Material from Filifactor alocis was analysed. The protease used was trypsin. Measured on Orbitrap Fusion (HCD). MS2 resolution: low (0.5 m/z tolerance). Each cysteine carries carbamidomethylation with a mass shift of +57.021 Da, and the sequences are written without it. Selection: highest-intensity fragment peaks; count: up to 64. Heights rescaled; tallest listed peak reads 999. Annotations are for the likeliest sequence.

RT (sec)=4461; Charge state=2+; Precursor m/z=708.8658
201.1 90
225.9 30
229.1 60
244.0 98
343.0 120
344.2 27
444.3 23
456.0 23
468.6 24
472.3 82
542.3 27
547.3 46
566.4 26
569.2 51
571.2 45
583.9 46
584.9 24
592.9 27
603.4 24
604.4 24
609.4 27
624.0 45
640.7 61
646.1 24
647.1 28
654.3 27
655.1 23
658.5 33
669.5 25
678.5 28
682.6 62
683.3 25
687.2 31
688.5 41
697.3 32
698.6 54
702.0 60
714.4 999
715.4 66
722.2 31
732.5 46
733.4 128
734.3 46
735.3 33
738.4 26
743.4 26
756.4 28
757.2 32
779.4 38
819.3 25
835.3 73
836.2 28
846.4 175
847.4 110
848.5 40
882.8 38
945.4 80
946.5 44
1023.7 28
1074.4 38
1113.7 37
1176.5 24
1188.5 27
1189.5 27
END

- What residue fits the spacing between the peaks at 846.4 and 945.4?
  Observed 99.0, residue mass 99.1, matched to valine (V).

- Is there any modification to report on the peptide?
  No, nothing to report.

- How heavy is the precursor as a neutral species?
  That works out to 1415.717 Da: (m/z − 1.00728) × 2.

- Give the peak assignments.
  201.1 a2 | 343.0 b3 | 444.3 a4 | 472.3 b4 or y4-H2O | 547.3 y5 | 571.2 b5 | 733.4 y7 | 734.3 y7 M+1 | 743.4 a7 | 846.4 y8 | 847.4 y8 M+1 | 945.4 y9 | 946.5 y9 M+1 | 1188.5 y11

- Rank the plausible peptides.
  - DINEVISVGDEVK - secure, 99%

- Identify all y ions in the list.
  y5, y7, y8, y9 and y11.

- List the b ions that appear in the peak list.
  b3 and b5.